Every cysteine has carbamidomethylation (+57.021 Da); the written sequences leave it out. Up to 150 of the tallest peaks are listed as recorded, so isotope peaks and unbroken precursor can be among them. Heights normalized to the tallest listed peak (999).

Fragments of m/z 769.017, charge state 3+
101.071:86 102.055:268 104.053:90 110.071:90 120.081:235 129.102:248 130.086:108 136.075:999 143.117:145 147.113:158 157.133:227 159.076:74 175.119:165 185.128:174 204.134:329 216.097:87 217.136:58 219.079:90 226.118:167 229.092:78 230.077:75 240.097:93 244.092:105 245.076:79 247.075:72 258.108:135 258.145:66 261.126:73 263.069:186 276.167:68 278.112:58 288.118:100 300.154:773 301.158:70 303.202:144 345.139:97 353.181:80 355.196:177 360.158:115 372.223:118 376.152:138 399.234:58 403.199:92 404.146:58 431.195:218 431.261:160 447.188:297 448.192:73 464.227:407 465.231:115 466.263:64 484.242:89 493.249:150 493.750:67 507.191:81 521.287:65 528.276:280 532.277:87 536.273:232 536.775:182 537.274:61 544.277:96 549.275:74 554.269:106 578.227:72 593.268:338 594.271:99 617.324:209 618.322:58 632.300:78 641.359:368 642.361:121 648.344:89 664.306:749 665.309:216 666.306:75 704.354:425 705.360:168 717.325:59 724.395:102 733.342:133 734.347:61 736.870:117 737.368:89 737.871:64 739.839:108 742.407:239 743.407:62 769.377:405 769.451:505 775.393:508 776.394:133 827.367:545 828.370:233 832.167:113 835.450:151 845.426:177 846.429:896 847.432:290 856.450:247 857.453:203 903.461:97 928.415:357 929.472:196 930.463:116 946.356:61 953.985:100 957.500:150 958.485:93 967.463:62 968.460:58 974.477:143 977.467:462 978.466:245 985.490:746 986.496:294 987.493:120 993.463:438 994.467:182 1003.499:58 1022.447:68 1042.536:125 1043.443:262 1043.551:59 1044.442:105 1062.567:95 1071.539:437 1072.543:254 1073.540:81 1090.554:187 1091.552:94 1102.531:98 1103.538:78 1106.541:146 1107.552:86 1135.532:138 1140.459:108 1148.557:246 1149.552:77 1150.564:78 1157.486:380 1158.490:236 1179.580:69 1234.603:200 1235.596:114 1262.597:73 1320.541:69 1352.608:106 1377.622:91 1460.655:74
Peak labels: 175.119 y1 | 276.167 y2 | 464.227 y4 | 593.268 y5 | 664.306 y6 | 827.367 y7 | 928.415 y8 | 1043.443 y9 | 1157.486 y10 | 1320.541 y11 | 399.234 b3 | 528.276 b4 | 641.359 b5 | 742.407 b6 | 856.450 b7 | 985.490 b8 | 493.249 b8++ | 1148.557 b9 | 1262.597 b10 | 1377.622 b11 | 739.839 b12++ | 1140.459 y10-NH3 | 724.395 b6-H2O | 484.242 b8-H2O++ | 1460.655 b12-H2O | 957.500 a8 | 1234.603 a10 | 240.097 int(AEG-H2O) | 258.108 int(AEG) | 345.139 int(TNE) | 102.055 imm. E | 104.053 imm. M | 136.075 imm. Y | 465.231 y4 M+1 | 493.750 b8++ M+1 | 594.271 y5 M+1 | 642.361 b5 M+1 | 665.309 y6 M+1 | 666.306 y6 M+2 | 743.407 b6 M+1 | 828.370 y7 M+1 | 857.453 b7 M+1 | 986.496 b8 M+1 | 987.493 b8 M+2 | 1044.442 y9 M+1 | 1149.552 b9 M+1 | 1150.564 b9 M+2 | 1158.490 y10 M+1
Leading candidate: RLEEITNEYNDTYAEGMTR (confidence 99%)
Calculated monoisotopic mass: 2304.0328 Da; Intensity explained: 39%; Cleavages seen: 15 of 18; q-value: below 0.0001; From protein: Protein kinase C and casein kinase substrate in neurons protein 2-like (LOC116306920, A0A6P8J4J8); Precursor neutral mass: 2304.029 Da; Order not fixed by the main ion series: R1-E3, G16-M17
Further peaks fit a co-eluting peptide: ALDMIM[Oxidation]AASGEQVGK, charge 2, m/z 768.87; its peaks: 147.113 y1 | 185.128 b2 | 204.134 y2 | 300.154 b3 | 303.202 y3 | 431.195 b4 | 431.261 y4 | 544.277 b5 | 617.324 y6 | 704.354 y7 | 775.393 y8 | 846.429 y9 | 993.463 y10 | 1106.541 y11 | 1352.608 y13

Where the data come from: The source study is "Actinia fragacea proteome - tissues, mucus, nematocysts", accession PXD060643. The sample was sourced from Actinia fragacea. Conditions of this sample: material: nematocysts; extract: SDT buffer protein extract, trypsin digest. Digestion enzyme: trypsin. Instrument | Q Exactive HF.